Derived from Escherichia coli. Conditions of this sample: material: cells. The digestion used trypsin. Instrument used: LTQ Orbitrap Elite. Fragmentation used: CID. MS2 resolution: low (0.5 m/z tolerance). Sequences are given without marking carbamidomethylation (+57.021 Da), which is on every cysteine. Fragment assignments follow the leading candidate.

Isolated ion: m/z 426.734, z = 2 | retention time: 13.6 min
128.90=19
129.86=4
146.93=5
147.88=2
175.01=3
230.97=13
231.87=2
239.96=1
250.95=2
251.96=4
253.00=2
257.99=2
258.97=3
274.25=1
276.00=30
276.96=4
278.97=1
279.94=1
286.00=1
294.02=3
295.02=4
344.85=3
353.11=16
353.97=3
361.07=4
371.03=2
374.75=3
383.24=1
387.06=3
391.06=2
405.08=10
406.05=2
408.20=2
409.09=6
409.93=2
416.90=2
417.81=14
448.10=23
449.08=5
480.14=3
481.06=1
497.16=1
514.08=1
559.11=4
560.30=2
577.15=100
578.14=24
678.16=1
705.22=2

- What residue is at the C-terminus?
  Arginine, R.

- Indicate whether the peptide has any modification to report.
  No.

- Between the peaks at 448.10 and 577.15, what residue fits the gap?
  Taking the difference yields 129.05, in agreement with glutamate (E), residue mass 129.04.

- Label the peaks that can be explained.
  - y1 +R, 175.01
- y3 +SV, 361.07
- y4 +S, 448.10
- y5 +E, 577.15
- y6^2+ +K, 353.11
- b2 +FK, 276.00
- b3 +E, 405.08
- y5-H2O, 559.11
- b2-H2O, 257.99
- b2-NH3, 258.97
- b3-H2O, 387.06
- prec-H2O^2+, 417.81
- b3 13C, 406.05
- y4 13C, 449.08
- y5-H2O 13C, 560.30
- y5 13C, 578.14

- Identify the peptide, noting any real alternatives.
    FKESSVR: 99%

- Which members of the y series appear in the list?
  y1, y3, y4, y5 and y6.

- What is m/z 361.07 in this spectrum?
  m/z 361.07 represents y3, namely the last 3 residues (SVR), charge 1+.

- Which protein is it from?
  DNA gyrase subunit A (gyrA, P0AES4), residues 706 to 712.

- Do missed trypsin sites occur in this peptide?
  Missed sites: 1, after K2.